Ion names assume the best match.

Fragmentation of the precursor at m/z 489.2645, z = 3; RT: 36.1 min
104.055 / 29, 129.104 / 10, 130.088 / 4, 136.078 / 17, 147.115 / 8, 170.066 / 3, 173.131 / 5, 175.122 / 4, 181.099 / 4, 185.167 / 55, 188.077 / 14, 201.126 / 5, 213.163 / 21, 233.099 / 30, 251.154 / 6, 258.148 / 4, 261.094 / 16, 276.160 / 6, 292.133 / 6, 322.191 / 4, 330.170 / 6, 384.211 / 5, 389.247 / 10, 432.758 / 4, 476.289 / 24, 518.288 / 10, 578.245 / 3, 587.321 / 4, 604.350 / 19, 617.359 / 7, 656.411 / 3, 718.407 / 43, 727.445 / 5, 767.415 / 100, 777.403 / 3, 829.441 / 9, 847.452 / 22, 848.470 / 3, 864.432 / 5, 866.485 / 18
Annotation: 104.055: immonium M, 130.088: y1-NH3, 147.115: y1
Top candidate: TIVSSDLFLDMPK 60%; INGVAFSTASNEKK 10%; something unlisted 30%
The evidence is split between these peptides.

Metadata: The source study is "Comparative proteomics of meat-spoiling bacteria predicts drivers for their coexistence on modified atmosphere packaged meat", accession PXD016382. Conditions of this sample: material: bacterial cells; medium: meat simulation medium; time: exponential growth phase. Digestion protease: trypsin. Fragment spectra were generated by HCD and measured on Q Exactive HF-X.